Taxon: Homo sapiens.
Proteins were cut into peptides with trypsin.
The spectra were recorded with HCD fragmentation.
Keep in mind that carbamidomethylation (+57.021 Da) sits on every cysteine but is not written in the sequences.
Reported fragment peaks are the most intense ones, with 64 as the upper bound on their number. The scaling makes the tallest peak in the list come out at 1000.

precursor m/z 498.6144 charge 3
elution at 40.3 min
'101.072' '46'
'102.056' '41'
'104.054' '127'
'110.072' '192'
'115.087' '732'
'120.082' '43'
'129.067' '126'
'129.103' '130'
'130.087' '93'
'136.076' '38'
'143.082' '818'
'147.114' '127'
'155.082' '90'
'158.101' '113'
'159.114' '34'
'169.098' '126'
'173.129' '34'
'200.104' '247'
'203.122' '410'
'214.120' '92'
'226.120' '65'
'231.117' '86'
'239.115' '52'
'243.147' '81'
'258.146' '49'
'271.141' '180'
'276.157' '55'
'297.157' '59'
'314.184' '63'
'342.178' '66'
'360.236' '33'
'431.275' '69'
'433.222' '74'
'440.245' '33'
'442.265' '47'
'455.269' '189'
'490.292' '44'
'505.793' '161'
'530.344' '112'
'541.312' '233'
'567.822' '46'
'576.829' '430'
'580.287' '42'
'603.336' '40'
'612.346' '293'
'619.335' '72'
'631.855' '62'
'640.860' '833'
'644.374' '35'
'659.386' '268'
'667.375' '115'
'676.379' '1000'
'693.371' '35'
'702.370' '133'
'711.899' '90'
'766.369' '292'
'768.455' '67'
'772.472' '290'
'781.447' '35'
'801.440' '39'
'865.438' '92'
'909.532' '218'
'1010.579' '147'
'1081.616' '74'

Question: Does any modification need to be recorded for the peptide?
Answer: Modifications to report: none.

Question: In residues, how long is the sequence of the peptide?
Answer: Peptide length = 16 residues.

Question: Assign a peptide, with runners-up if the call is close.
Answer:
- AAAGAAATHLEVARGK - 0.99

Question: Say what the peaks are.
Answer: internal AG-CO at 101.072, imm(E) at 102.056, imm(H) at 110.072, a2 at 115.087, internal AG at 129.067, y1-H2O at 129.103, y1-NH3 at 130.087, b2 at 143.082, y1 at 147.114, internal AAG at 200.104, b3 at 214.120, internal TH at 239.115, a4 at 243.147, b4 at 271.141, a5 at 314.184, b5 at 342.178, y3 at 360.236, y4 at 431.275, y8²⁺ at 455.269, y9²⁺ at 505.793, y5 at 530.344, y10²⁺ at 541.312, y11-H2O²⁺ at 567.822, y11²⁺ at 576.829, y12²⁺ at 612.346, y13-H2O²⁺ at 631.855, y13²⁺ at 640.860, y6 at 659.386, y14-H2O²⁺ at 667.375, y14²⁺ at 676.379, y15²⁺ at 711.899, y7 at 772.472, y8 at 909.532, y9 at 1010.579, y10 at 1081.616